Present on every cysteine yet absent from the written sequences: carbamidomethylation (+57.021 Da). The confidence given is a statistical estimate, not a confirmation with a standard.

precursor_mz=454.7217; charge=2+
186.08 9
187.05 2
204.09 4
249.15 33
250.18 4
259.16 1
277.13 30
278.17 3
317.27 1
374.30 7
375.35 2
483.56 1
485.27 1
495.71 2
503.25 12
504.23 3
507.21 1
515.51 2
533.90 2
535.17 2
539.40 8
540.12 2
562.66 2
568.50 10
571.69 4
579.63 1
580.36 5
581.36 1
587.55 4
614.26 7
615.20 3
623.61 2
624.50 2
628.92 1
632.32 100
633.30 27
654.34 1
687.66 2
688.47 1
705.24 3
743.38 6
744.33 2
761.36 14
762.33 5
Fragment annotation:
204.09	y2
374.30	y4
503.25	y5
632.32	y6
761.36	y7
277.13	b2
535.17	b4
705.24	b6
762.33	b7
186.08	y2-H2O
614.26	y6-H2O
743.38	y7-H2O
249.15	a2
375.35	y4+i
504.23	y5+i
633.30	y6+i
Proposed peptide: FEEEGLGK
Reliability: 0.99
Modified residues: none | Molecular formula: C40H61N9O15 | Monoisotopic mass: 907.4287 Da | Matched intensity: 79% | Cleavages seen: 6 of 7 | Protein's organism: Bdellovibrio bacteriovorus | Observed mass: 907.429 Da | Order not shown by the fragments: G5-L6

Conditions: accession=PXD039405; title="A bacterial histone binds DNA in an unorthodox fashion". The study tests whether the histone-fold protein Bd0055 is an abundant chromatin component in the predatory bacterium Bdellovibrio bacteriovorus. Label-free proteomics was done on whole cell extracts of attack-phase cells and on sucrose-gradient fractions (soluble top fraction versus nucleoid fraction) to measure protein abundance and nucleoid enrichment. This deposit holds whole cell extract runs and top-fraction runs, each in duplicate. The sample: organism: Bdellovibrio bacteriovorus; material: cells; extract: sucrose gradient top fraction (soluble cytosolic proteins); method: LTQ Orbitrap Velos, CID, 120 min stepped gradient. Enzymatic digestion was performed using trypsin. The experiment used CID for fragmentation. Fragments were measured at unit resolution, so match them within 0.5 m/z.